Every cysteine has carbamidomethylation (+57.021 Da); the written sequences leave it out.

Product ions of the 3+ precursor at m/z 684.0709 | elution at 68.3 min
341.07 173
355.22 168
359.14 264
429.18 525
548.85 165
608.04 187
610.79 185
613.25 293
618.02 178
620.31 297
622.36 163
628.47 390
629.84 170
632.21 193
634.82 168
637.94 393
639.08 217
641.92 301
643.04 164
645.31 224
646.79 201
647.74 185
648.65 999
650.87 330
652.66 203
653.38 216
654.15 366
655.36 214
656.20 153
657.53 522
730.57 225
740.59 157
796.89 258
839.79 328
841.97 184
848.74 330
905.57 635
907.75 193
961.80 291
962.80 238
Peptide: KIIGSIQTLGPSNLPLDKR [90%]
Modified residues: none
Error: -1.8 ppm
Share of listed intensity explained: 14%
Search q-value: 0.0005
From protein: Angiotensin-converting enzyme (ACE, Q10751)
Measured neutral mass: 2049.191 Da
Identified fragments: b3 at 355.22, y10++ at 548.85, y5 at 628.47, b7 at 740.59, y16++ at 848.74, y18++ at 961.80

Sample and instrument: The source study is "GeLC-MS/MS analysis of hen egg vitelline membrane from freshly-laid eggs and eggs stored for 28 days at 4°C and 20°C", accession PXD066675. The specimen is from Gallus gallus. Experimental condition: strain: Lohmann Tradition laying hens; material: egg vitelline membrane; time: 28 days storage; treatment: storage at 4 °C. enzyme=trypsin. The spectra were recorded on LTQ Orbitrap Velos. Expect fragment mass errors of up to 0.5 m/z.